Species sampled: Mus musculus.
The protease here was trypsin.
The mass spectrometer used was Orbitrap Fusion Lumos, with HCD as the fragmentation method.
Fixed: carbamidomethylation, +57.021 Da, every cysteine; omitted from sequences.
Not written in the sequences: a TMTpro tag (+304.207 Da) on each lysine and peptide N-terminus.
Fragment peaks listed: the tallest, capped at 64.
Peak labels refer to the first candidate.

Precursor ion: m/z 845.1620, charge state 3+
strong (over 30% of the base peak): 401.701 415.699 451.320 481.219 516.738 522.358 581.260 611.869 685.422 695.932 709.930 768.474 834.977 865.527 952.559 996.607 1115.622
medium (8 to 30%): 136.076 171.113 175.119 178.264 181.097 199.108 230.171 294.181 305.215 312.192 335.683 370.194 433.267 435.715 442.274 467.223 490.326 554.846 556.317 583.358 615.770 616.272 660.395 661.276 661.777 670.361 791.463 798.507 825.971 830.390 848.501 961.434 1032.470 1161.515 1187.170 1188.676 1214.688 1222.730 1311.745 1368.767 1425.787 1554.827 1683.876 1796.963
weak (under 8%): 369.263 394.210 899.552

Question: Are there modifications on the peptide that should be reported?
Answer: No, there is none to report.

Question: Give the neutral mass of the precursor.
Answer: (m/z − 1.00728) × 3 = 2532.464 Da.

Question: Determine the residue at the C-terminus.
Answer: Residue: arginine (R).

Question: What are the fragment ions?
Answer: 175.119: y1, 768.474: y7, 865.527: y8, 433.267: y8^2+, 952.559: y9, 1115.622: y10, 1214.688: y11, 1311.745: y12, 1368.767: y13, 1425.787: y14, 1554.827: y15, 1683.876: y16, 1796.963: y17, 369.263: b1^2+, 490.326: b3^2+, 554.846: b4^2+, 583.358: b5^2+, 1222.730: b6, 611.869: b6^2+, 660.395: b7^2+, 709.930: b8^2+, 791.463: b9^2+, 834.977: b10^2+, 848.501: y8-NH3, 825.971: b10-H2O^2+, 394.210: int(PPAQ), 136.076: immonium Y, 305.215: tag ion

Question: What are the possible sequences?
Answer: KLEEGGPVYSPPAQVVVR
Certainty: 99%
Another precursor seems to contribute: HNNCMAECLTPTIYAK, 3+, precursor 844.43. Ions: 451.320: y1, 522.358: y2, 556.317: b2, 670.361: b3, 685.422: y3, 798.507: y4, 830.390: b4, 899.552: y5, 961.434: b5, 996.607: y6, 1032.470: b6, 1161.515: b7